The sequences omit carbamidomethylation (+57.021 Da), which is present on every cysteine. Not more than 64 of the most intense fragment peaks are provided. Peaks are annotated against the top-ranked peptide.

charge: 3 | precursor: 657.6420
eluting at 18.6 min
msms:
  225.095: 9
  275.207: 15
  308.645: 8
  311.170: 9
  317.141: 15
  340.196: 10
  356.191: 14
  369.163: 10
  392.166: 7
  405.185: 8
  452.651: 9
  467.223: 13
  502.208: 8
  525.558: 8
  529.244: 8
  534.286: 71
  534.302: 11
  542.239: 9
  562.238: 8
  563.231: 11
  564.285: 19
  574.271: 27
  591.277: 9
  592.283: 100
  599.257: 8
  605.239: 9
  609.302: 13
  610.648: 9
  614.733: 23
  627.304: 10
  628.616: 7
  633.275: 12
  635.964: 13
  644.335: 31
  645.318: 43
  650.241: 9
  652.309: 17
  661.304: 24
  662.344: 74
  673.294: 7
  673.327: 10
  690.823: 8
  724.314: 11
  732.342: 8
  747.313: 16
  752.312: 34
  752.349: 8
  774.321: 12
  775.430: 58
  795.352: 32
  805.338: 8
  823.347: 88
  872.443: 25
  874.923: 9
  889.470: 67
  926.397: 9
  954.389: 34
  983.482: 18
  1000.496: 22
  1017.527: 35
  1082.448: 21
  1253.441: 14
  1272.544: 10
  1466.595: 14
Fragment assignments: 275.207 y2 +KK | 534.286 y5 +GSD | 662.344 y6 +Q | 775.430 y7 +I | 889.470 y8 +N | 1017.527 y9 +Q | 225.095 b2 +SH | 592.283 b6 | 752.312 b7 +C | 823.347 b8 +A | 954.389 b9 +M | 1082.448 b10 +Q | 644.335 y6-H2O | 645.318 y6-NH3 | 872.443 y8-NH3 | 1000.496 y9-NH3 | 574.271 b6-H2O | 805.338 b8-H2O | 564.285 a6 | 724.314 a7 | 795.352 a8 | 926.397 a9 | 311.170 internal PNV | 356.191 internal QNI | 542.239 internal PNVCA
Interpretation: SHGPNVCAMQNIQGSDKK (0.99)
PTMs: only the fixed ones
Molecular formula: C79H131N27O28S2
Error: -2.9 ppm
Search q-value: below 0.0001
Order not shown by the fragments: S1-H2, G3-V6, G14-D16

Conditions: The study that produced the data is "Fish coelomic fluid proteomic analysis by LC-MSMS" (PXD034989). Digestion protease: trypsin. The instrument was timsTOF Pro.